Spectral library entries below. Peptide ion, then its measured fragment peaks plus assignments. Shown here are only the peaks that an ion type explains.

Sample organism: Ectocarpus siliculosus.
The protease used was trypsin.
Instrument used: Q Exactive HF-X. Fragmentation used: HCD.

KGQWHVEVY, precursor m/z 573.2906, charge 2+
433.220[100%] (b7(2+))
182.082[40%] (y1)
637.321[29%] (b5)
84.081[29%] (imm(K-17))
319.164[26%] (b5(2+))
865.433[24%] (b7)
368.699[23%] (b6(2+))
281.150[20%] (y2)
482.754[19%] (b8(2+))
229.118[18%] (VE internal)
136.076[18%] (imm(Y))
424.708[17%] (b7-17(2+))
736.391[15%] (b6)
201.123[14%] (VE-28 internal)
102.056[10%] (imm(E))
110.072[8%] (imm(H))
964.504[6%] (b8)
708.391[6%] (a6)
237.137[5%] (HV internal)
474.243[5%] (b8-17(2+))
837.434[5%] (a7)
310.651[5%] (b5-17(2+))
620.298[5%] (b5-17)
169.098[5%] (b2-17)
324.148[4%] (WH internal)
211.109[4%] (VE-18 internal)
609.326[4%] (a5)
719.359[3%] (b6-17)
186.125[3%] (b2)
360.189[3%] (b6-17(2+))
328.189[3%] (VEV internal)
84.045[3%] (imm(E-18))
500.266[3%] (b4)
101.071[3%] (imm(Q))
How sure: 99%

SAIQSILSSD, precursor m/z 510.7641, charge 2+
86.097[100%] (imm(L/I))
221.077[47%] (y2)
134.045[29%] (y1)
203.066[15%] (y2-18)
159.076[10%] (b2)
131.082[10%] (a2)
308.109[10%] (y3)
272.160[9%] (b3)
469.239[8%] (b5-18)
329.180[7%] (IQS internal)
290.098[7%] (y3-18)
487.248[6%] (b5)
101.071[6%] (imm(Q))
582.320[6%] (b6-18)
88.040[5%] (imm(D))
How sure: 99%

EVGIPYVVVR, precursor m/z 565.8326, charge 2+
732.441[100%] (y6)
86.097[94%] (imm(L/I))
136.076[66%] (imm(Y))
201.124[41%] (a2)
286.140[37%] (b3)
211.108[24%] (b2-18)
175.119[19%] (y1)
902.546[18%] (y8)
268.131[15%] (b3-18)
366.724[14%] (y6(2+))
229.119[14%] (b2)
102.056[12%] (a1)
233.130[8%] (PY-28 internal)
84.045[7%] (imm(E-18))
261.125[7%] (PY internal)
459.264[5%] (PYVV internal)
How sure: 99%